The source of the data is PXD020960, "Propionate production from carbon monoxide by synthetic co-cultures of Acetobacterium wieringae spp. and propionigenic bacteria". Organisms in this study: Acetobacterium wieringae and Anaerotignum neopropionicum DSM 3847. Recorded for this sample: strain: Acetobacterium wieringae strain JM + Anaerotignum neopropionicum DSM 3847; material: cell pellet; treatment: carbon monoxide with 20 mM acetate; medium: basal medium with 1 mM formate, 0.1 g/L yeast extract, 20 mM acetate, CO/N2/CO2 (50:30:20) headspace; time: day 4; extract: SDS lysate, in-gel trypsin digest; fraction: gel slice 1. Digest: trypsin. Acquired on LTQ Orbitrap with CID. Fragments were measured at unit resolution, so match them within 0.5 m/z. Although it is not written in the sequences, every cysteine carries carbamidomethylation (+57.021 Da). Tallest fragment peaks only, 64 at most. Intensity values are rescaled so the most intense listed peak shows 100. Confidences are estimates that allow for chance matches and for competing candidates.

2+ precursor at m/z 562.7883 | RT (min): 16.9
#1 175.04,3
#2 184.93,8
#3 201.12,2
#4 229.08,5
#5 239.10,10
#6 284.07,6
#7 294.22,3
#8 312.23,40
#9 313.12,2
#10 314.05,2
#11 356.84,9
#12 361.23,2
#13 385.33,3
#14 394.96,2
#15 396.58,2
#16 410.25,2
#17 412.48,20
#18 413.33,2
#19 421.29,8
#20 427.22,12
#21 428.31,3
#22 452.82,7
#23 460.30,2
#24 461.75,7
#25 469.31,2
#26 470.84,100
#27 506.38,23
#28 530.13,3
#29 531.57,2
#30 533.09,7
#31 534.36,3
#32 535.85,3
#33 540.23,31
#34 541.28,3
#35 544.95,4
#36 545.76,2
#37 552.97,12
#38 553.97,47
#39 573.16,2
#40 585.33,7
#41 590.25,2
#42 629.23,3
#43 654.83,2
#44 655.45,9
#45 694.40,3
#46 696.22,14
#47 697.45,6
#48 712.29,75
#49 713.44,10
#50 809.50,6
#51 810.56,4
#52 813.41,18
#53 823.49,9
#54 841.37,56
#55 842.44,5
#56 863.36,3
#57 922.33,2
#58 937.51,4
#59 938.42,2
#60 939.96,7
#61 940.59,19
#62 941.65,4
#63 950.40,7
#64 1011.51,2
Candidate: LAVEGDLDHR
Conf.: fair
Also possible: IAVEGDLDHR (speculative)
Ion assignments for the leading candidate: 175.04 = y(1); 184.93 = b(2); 284.07 = b(3); 294.22 = y(2)-H2O; 312.23 = y(2); 356.84 = y(6)++; 385.33 = a(4); 410.25 = y(3)-NH3; 412.48 = y(7)-H2O++; 427.22 = y(3); 428.31 = y(3) 13C; 470.84 = y(8)++; 506.38 = y(9)++; 540.23 = y(4); 541.28 = y(4) 13C; 553.97 = prec-H2O++; 585.33 = b(6); 655.45 = y(5); 694.40 = y(6)-H2O; 712.29 = y(6); 713.44 = y(6) 13C; 813.41 = b(8); 823.49 = y(7)-H2O; 841.37 = y(7); 842.44 = y(7) 13C; 940.59 = y(8); 941.65 = y(8) 13C; 950.40 = b(9); 1011.51 = y(9)